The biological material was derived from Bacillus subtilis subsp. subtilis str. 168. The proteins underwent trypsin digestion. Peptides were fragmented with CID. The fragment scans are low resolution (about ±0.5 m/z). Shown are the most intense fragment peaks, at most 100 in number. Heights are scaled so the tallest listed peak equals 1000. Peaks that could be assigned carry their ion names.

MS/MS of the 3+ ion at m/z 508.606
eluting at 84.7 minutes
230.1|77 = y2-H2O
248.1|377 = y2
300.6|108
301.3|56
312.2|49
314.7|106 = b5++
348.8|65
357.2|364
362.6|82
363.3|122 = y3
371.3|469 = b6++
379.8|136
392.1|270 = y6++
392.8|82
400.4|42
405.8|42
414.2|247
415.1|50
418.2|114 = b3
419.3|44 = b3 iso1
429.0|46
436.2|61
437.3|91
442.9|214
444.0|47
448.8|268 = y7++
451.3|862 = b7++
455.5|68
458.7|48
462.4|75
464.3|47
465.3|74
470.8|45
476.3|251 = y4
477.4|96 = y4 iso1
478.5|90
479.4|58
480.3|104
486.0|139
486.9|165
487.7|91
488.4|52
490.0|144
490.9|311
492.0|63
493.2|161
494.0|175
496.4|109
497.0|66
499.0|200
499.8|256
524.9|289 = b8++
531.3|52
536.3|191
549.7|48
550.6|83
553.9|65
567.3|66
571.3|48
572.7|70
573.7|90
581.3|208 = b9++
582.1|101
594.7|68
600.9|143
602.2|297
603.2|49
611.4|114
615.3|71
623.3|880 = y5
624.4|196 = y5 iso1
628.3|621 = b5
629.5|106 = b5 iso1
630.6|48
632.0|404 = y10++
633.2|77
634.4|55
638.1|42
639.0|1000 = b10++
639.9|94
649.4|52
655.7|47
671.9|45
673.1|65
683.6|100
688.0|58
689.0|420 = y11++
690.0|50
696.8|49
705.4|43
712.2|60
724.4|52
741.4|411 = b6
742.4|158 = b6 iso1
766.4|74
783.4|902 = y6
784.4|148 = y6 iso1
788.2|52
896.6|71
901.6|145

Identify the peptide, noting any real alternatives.
FNRPIIC[Carbamidomethyl]FIDTK (prob. 99%)

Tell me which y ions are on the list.
y2, y3, y4, y5, y6, y7, y10 and y11.

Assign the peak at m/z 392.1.
m/z 392.1 is due to y6++, that is, the last 6 residues (CFIDTK), charge 2+.

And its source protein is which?
Acetyl-coenzyme A carboxylase carboxyl transferase subunit alpha (accA, O34847), residues 149 to 160.

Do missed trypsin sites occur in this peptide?
No site was missed.